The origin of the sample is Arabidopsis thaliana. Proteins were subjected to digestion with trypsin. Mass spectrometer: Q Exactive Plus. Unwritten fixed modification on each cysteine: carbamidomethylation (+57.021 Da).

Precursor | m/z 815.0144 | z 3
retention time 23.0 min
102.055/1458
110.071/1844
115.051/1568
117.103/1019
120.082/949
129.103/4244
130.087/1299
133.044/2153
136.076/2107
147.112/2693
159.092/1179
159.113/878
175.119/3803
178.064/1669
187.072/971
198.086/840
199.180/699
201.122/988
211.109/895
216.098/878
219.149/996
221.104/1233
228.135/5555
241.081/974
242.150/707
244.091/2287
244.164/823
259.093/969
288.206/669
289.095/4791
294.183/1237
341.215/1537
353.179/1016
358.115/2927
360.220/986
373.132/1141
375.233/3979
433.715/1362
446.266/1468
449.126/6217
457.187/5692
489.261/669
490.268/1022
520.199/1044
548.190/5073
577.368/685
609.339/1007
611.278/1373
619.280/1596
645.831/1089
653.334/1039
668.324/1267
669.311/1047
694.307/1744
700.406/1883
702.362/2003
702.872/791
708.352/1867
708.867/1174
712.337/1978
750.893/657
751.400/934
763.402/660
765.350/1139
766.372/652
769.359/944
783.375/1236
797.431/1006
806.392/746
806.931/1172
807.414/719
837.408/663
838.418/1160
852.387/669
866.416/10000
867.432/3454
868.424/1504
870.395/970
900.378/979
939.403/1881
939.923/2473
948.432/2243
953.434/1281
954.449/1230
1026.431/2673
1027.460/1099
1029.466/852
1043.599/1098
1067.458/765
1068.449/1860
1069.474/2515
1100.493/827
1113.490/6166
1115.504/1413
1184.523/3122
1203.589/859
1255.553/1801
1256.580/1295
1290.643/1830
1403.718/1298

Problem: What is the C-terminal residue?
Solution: That is arginine (R).

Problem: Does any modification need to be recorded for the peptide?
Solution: No, none to report.

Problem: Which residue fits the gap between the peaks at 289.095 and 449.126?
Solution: The difference is 160.031, which corresponds to cysteine (C) with carbamidomethylation, residue mass 160.031.

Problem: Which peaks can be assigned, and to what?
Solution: 133.044 -> a1, 136.076 -> imm(Y), 175.119 -> y1, 288.206 -> y2, 289.095 -> b2, 294.183 -> int(VPP), 353.179 -> int(PPGT), 375.233 -> y3, 433.715 -> y7(2+), 446.266 -> y4, 449.126 -> b3, 520.199 -> a4, 548.190 -> b4, 609.339 -> y5, 769.359 -> y6, 866.416 -> y7, 900.378 -> b8, 939.403 -> y18-H2O(2+), 939.923 -> y18-NH3(2+), 948.432 -> y18(2+), 1026.431 -> y8, 1069.474 -> y20-NH3(2+), 1113.490 -> y9, 1184.523 -> y10

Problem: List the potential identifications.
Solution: CQCVPPGTSGNTASCPCYASIR (0.99)

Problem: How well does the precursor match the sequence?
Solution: m/z calculated: 815.0134. Resulting error: +1.2 ppm.

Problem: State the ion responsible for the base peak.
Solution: The annotation at m/z 866.416 is y7, which stands for the last 7 residues (PCYASIR), charge 1+.

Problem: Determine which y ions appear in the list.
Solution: y1, y2, y3, y4, y5, y6, y7, y8, y9, y10 and y18.